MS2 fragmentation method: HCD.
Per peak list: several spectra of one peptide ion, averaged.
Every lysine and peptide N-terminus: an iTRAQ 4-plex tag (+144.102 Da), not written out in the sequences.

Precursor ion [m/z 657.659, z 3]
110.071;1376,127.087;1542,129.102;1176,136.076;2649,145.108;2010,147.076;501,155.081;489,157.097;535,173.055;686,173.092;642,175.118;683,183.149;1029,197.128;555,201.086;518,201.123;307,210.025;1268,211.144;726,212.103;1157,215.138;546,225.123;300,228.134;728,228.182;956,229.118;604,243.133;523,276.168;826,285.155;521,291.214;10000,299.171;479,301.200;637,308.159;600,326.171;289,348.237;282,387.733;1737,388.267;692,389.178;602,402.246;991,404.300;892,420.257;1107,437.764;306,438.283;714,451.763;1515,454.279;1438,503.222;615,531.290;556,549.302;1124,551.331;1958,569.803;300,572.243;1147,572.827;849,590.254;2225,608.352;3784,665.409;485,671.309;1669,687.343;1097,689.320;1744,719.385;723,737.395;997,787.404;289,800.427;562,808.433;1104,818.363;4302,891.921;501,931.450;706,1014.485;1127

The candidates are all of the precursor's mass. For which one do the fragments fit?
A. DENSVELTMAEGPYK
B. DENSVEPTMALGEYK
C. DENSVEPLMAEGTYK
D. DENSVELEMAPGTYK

Candidate A. b and y ions matched: 13 for A, 7 for B, 7 for C and 8 for D.

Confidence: near certain, 99%
Peak assignments:
* 127.087 = internal GP-CO
* 136.076 = Imm-Y
* 145.108 = whole tag
* 155.081 = internal GP
* 173.092 = internal AE-CO
* 197.128 = internal LT-H2O
* 201.086 = internal AE
* 201.123 = internal VE-CO
* 215.138 = internal LT
* 225.123 = internal EL-H2O
* 229.118 = internal VE
* 243.133 = internal EL
* 276.168 = y3++
* 291.214 = y1
* 389.178 = b2
* 454.279 = y2
* 503.222 = b3
* 551.331 = y3
* 572.243 = b4-H2O
* 590.254 = b4
* 608.352 = y4
* 671.309 = b5-H2O
* 689.320 = b5
* 719.385 = y5-H2O
* 737.395 = y5
* 808.433 = y6
* 818.363 = b6
* 931.450 = b7
* 1014.485 = b8-H2O